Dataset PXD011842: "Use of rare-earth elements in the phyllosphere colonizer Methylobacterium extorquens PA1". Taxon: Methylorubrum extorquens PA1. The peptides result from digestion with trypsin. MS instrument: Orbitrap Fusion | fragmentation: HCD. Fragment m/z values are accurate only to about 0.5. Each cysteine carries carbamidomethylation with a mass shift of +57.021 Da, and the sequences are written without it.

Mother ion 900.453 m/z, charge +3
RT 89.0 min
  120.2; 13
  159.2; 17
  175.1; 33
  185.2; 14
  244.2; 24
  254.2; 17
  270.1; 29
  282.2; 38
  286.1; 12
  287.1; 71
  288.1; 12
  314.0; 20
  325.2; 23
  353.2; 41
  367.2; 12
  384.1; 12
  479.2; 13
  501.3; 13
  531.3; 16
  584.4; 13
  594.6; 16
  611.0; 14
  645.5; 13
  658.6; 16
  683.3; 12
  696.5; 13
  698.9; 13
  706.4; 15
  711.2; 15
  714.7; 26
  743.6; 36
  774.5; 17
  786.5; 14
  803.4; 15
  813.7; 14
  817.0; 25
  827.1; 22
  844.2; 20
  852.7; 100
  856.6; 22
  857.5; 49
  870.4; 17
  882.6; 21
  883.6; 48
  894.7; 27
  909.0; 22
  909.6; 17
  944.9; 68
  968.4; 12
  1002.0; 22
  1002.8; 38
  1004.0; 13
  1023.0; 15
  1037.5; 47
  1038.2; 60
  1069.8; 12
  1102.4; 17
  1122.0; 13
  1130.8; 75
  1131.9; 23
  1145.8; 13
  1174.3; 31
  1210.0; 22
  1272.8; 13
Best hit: [Gln->pyro-Glu]-QAVASGEADAIAFGRPYIANPDLVDR [0.99]
Mods: cyclisation to pyroglutamate on the N-terminus
Formula: C119H183N33O39
Intensity explained: 49%
Cleavages seen: 13 of 25
Measured neutral mass: 2698.337 Da
Ions assigned: 175.1 [y1 +R], 1272.8 [y11], 743.6 [y13(2+) +GR], 817.0 [y14(2+) +F], 852.7 [y15(2+) +A], 909.0 [y16(2+) +I], 944.9 [y17(2+) +A], 1002.0 [y18(2+) +D], 1037.5 [y19(2+) +A], 1102.4 [y20(2+) +E], 1130.8 [y21(2+) +G], 1174.3 [y22(2+) +S], 1210.0 [y23(2+) +A], 282.2 [b3 +[Gln->pyro-Glu]-QAV], 353.2 [b4 +A], 883.6 [b10], 696.5 [y6-18], 882.6 [y8-17], 254.2 [a3], 325.2 [a4], 714.7 [b15(2+) or y6], 894.7 [precursor-18(3+)], 120.2 [immonium F]